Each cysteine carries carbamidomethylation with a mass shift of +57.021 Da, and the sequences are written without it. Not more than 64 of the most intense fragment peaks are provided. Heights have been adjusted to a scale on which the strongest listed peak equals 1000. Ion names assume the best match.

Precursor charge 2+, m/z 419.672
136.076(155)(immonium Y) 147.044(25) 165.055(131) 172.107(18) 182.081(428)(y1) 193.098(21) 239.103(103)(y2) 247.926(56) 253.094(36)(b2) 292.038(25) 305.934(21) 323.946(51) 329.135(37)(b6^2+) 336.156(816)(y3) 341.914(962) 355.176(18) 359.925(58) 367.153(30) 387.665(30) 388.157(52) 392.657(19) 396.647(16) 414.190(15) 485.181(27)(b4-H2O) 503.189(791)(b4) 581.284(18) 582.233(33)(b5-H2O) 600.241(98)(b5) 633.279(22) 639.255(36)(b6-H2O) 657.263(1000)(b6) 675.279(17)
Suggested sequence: DHYSPGY
Chance of being right: 90%
Mods: none
Bond coverage: 4 of 6
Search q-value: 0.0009
Neutral mass: 837.329 Da
Specificity: one end was not made by the enzyme
Order taken from the database: D1-H2, Y3-S4

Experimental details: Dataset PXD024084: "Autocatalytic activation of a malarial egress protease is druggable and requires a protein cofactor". The analysed material came from Plasmodium falciparum 3D7. Digestion: trypsin. Setup: Orbitrap Fusion Lumos, CID.